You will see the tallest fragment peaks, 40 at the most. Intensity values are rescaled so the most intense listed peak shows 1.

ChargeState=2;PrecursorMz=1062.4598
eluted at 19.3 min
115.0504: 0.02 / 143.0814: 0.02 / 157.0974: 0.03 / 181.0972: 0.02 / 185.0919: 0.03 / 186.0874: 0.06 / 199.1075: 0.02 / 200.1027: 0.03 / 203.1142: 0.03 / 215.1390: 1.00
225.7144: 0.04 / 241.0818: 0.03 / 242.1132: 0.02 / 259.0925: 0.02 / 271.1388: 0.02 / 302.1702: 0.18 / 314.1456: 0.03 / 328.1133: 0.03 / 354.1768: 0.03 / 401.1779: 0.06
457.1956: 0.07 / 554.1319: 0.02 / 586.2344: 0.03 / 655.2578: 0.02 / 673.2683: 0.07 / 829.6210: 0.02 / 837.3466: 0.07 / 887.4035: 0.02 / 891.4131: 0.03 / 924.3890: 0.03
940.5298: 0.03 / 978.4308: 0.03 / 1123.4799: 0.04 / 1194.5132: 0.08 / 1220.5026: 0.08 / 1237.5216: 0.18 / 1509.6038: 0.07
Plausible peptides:
  [+43.0058]-AAQSPQQHSSGDPTEEESPV, 0.40
Assignments:
m/z 115.0504: b_1
m/z 157.0974: int. SP-CO
m/z 181.0972: int. PT-H2O
m/z 185.0919: int. SP
m/z 186.0874: b_2
m/z 199.1075: int. PT
m/z 200.1027: int. AQ
m/z 215.1390: y_2
m/z 241.0818: int. EE-H2O
m/z 259.0925: int. EE
m/z 302.1702: y_3
m/z 314.1456: b_3
m/z 354.1768: int. PQQ
m/z 401.1779: b_4
m/z 457.1956: int. PTEE
m/z 586.2344: int. PTEEE
m/z 673.2683: int. PTEEES
m/z 887.4035: y_8
m/z 891.4131: b_8
m/z 978.4308: b_9
m/z 1220.5026: b_12-NH3
m/z 1237.5216: b_12

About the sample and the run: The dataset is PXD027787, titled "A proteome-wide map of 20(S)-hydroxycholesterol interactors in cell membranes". Organism(s): Mus musculus. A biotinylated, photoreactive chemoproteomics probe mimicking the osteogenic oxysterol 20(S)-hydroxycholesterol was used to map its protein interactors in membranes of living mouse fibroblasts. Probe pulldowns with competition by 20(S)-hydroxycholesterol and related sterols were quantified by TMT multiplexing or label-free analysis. Experimental condition: strain: NIH3T3; material: cell lysate; extract: biotinylated 20(S)-hydroxycholesterol probe pulldown. The peptides come from proteins digested with trypsin. Fragmentation was done with HCD.